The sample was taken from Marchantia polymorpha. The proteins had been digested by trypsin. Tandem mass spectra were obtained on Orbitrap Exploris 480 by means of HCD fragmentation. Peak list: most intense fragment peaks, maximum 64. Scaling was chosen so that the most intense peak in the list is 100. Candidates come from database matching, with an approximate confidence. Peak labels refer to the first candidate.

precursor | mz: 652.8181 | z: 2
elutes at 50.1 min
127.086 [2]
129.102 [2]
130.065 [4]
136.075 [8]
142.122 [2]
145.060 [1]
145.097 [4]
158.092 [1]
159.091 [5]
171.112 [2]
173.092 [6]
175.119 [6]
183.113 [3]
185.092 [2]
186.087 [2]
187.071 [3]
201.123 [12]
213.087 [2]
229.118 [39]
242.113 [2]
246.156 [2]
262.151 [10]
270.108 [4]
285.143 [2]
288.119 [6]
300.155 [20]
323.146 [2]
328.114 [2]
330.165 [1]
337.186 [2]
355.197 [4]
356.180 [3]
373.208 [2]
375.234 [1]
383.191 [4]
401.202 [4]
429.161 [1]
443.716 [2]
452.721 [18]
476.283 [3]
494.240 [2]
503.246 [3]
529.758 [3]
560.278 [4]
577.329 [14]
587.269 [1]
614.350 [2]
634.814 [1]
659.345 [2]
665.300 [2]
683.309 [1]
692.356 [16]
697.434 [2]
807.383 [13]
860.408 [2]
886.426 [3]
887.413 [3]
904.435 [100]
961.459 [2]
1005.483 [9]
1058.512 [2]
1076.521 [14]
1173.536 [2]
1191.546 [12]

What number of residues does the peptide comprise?
It has 12 residues.

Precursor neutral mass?
The calculation (m/z − 1.00728) × 2 returns 1303.622 Da.

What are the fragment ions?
{"y1+": 175.119, "y2+": 262.151, "y3+": 375.234, "y4+": 476.283, "y5+": 577.329, "y6+": 692.356, "y7+": 807.383, "y8+": 904.435, "y8++": 452.721, "y9+": 1005.483, "y9++": 503.246, "y10+": 1076.521, "y11+": 1191.546, "b2+": 229.118, "b3+": 300.155, "b4+": 401.202, "y1-NH3+": 158.092, "y8-H2O+": 886.426, "y8-NH3+": 887.413, "y8-H2O++": 443.716, "y9-H2O++": 494.240, "y10-H2O+": 1058.512, "y10-H2O++": 529.758, "y11-H2O+": 1173.536, "y11-H2O++": 587.269, "b4-H2O+": 383.191, "a2+": 201.123, "a4+": 373.208, "internal AT-CO": 145.097, "internal AT": 173.092, "internal PD-CO": 185.092, "internal DA": 187.071, "internal PD": 213.087, "internal DAT-H2O": 270.108, "internal DAT": 288.119, "internal PDD": 328.114, "internal TPDD": 429.161}

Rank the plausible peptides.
{"IDATPDDTTLSR": "99%"}

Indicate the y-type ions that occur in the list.
y1, y2, y3, y4, y5, y6, y7, y8, y9, y10 and y11.

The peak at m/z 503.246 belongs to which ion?
That's y9++ at m/z 503.246, in other words the last 9 residues (TPDDTTLSR), charge 2+.